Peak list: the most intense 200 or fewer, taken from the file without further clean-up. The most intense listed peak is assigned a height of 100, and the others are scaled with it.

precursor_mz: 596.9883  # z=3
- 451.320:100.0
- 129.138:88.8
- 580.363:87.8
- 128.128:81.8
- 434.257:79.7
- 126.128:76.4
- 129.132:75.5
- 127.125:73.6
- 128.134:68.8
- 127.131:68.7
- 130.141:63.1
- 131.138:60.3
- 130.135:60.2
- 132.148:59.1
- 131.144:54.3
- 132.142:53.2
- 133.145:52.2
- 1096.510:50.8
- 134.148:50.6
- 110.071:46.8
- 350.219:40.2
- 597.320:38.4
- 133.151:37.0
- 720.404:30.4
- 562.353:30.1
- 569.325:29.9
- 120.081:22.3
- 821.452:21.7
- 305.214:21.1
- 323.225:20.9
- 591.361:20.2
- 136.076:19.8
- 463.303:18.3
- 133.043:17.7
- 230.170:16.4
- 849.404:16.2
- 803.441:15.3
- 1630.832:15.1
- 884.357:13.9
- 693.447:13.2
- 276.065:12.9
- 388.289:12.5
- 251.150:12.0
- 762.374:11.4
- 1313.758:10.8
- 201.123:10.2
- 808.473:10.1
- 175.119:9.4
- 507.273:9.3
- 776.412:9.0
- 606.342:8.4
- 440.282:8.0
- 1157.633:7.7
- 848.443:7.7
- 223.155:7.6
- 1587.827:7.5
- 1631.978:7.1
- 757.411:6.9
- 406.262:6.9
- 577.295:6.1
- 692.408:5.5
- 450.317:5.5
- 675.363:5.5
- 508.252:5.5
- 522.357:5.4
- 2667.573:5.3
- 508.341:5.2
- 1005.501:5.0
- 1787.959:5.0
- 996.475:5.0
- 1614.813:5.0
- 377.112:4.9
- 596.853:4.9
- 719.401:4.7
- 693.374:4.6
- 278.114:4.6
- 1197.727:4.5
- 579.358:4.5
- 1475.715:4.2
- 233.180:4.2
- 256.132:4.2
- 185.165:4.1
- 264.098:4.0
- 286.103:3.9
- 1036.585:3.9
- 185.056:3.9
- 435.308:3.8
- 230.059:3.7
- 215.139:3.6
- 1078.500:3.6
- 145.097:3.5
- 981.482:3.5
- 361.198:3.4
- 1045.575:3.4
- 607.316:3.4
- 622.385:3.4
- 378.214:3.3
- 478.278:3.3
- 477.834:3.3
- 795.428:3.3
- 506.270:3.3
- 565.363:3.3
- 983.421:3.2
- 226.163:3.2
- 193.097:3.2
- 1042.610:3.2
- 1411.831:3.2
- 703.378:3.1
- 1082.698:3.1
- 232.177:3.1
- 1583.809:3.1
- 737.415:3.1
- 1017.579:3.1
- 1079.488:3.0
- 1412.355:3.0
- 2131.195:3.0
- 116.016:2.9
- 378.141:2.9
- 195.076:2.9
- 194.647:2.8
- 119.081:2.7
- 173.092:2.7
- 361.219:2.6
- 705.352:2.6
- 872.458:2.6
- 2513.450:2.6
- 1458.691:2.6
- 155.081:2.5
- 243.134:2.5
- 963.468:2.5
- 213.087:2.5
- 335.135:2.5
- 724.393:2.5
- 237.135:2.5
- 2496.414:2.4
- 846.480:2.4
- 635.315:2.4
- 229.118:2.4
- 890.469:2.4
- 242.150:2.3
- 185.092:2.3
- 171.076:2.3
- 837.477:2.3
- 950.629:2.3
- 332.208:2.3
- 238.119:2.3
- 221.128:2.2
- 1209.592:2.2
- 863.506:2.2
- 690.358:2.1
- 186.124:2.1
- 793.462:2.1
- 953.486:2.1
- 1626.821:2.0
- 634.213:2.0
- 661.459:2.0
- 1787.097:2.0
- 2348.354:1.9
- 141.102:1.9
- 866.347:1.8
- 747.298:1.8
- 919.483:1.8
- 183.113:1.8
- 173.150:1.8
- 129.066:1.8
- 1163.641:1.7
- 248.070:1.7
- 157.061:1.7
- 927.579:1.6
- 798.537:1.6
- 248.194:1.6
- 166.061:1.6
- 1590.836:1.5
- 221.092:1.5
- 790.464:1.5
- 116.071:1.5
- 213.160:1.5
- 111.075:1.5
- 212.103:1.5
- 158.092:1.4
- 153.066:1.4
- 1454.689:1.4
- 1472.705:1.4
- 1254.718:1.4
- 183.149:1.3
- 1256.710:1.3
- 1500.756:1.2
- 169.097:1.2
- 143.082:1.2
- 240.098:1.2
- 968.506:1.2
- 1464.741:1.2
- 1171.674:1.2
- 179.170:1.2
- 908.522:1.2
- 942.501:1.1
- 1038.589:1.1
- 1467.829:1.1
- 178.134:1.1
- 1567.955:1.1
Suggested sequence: IVHLQETC[+57.0215]DLEK[+304.2071] (0.99)
Modifications: carbamidomethylation on C8 and a TMTpro tag on K12
Formula: C71[13C]7H130N18[15N]2O25S
Theoretical neutral mass: 1787.9412 Da
Precursor error: +1.0 ppm
Intensity explained: 70%
Source protein: Neurolysin, mitochondrial (Nln, P42676)
Position in protein: 146-157
Measured neutral mass: 1787.943 Da
Explained peaks: [(451.320, "y1"), (226.163, "y1²⁺"), (580.363, "y2"), (693.447, "y3"), (808.473, "y4"), (968.506, "y5"), (213.160, "b2"), (350.219, "b3"), (463.303, "b4"), (591.361, "b5"), (720.404, "b6"), (821.452, "b7"), (981.482, "b8"), (1096.510, "b9"), (1209.592, "b10"), (562.353, "y2-H2O"), (790.464, "y4-H2O"), (332.208, "b3-H2O"), (703.378, "b6-NH3"), (803.441, "b7-H2O"), (963.468, "b8-H2O"), (1078.500, "b9-H2O"), (1079.488, "b9-NH3"), (185.165, "a2"), (435.308, "a4"), (692.408, "a6"), (793.462, "a7"), (953.486, "a8"), (201.123, "DL-CO internal"), (215.139, "LE-CO internal"), (223.155, "HL-CO internal"), (229.118, "DL internal"), (237.135, "VH internal"), (242.150, "LQ internal"), (243.134, "LE internal"), (248.070, "C[+57.0215]D-CO internal"), (251.150, "HL internal"), (276.065, "C[+57.0215]D internal"), (377.112, "TC[+57.0215]D internal"), (478.278, "VHLQ internal"), (508.252, "HLQE internal"), (110.071, "imm H"), (133.043, "imm C(cam)"), (305.214, "intact tag"), (126.128, "reporter ion"), (127.125, "reporter ion"), (127.131, "reporter ion"), (128.128, "reporter ion"), (128.134, "reporter ion"), (129.132, "reporter ion"), (129.138, "reporter ion"), (130.135, "reporter ion"), (130.141, "reporter ion"), (131.138, "reporter ion"), (131.144, "reporter ion"), (132.142, "reporter ion"), (132.148, "reporter ion"), (133.145, "reporter ion"), (133.151, "reporter ion"), (134.148, "reporter ion"), (111.075, "imm H isotope")]

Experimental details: Sample: Rattus norvegicus. Experimental condition: material: hippocampus; time: young adult (8 weeks old at start); tmt mix: ethanol gavage and water gavage rats; fraction: 15. Digest: trypsin. Which instrument? Q Exactive HF.